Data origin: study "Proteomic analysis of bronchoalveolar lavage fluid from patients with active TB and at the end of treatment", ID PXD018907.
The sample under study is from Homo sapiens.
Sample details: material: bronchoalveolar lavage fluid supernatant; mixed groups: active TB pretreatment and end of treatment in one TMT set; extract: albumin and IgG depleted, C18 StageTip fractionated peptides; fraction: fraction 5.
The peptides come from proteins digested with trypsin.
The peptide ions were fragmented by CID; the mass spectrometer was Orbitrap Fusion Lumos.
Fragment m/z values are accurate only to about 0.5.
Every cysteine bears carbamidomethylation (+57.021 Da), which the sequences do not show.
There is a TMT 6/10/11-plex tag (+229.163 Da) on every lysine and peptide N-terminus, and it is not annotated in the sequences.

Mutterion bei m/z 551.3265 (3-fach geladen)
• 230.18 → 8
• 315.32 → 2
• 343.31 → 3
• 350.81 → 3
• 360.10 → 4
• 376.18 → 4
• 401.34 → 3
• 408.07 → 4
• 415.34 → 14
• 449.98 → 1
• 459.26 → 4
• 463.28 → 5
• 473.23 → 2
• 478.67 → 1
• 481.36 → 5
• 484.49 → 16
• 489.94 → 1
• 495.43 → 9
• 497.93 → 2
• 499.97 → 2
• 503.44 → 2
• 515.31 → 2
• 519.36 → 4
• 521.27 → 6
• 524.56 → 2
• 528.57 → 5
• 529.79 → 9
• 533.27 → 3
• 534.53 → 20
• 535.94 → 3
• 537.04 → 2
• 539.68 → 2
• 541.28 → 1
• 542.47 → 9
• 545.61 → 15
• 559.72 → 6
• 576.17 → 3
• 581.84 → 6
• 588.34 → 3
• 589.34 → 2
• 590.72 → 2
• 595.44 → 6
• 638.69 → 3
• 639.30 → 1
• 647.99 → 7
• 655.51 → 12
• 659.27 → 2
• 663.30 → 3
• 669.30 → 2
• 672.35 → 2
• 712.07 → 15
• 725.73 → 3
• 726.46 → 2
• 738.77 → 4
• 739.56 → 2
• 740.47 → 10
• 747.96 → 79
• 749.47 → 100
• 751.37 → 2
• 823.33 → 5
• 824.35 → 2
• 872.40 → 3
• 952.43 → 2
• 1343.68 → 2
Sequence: LKECEASK (0.99)
PTMs: only the fixed ones; Explained intensity: 23%; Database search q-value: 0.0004; Taxon: Homo sapiens; Observed mass: 1650.958 Da
Fragment assignments: 343.31 = b1 | 350.81 = b2(2+) | 376.18 = y1 | 415.34 = b3(2+) | 463.28 = y2 | 495.43 = b4(2+) | 534.53 = y3 | 545.61 = parent-H2O(3+) | 559.72 = b5(2+) | 595.44 = b6(2+) | 655.51 = y7(2+) | 663.30 = y4 | 823.33 = y5 | 824.35 = y5 13C | 952.43 = y6